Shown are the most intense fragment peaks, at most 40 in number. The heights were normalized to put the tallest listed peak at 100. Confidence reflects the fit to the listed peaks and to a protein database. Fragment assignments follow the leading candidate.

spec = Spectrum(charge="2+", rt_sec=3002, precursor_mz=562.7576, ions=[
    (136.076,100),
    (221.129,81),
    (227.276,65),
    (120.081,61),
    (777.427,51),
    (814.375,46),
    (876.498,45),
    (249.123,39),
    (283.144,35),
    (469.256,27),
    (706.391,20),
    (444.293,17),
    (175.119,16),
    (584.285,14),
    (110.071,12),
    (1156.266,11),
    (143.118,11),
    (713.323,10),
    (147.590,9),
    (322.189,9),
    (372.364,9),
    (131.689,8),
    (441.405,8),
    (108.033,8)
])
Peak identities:
175.119  y1 +R
322.189  y2 +F
469.256  y3 +F
584.285  y4 +D
713.323  y5 +E
814.375  y6 +T
283.144  a2
221.129  int FT-CO
249.123  int FT
120.081  imm. F
136.076  imm. Y
Peptide: YFTEDFFR (0.99)
PTMs: none | Monoisotopic mass: 1123.4975 Da | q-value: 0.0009 | Residues whose order the peaks leave open: Y1-F2

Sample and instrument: Proteins were subjected to digestion with trypsin. Acquired with HCD fragmentation.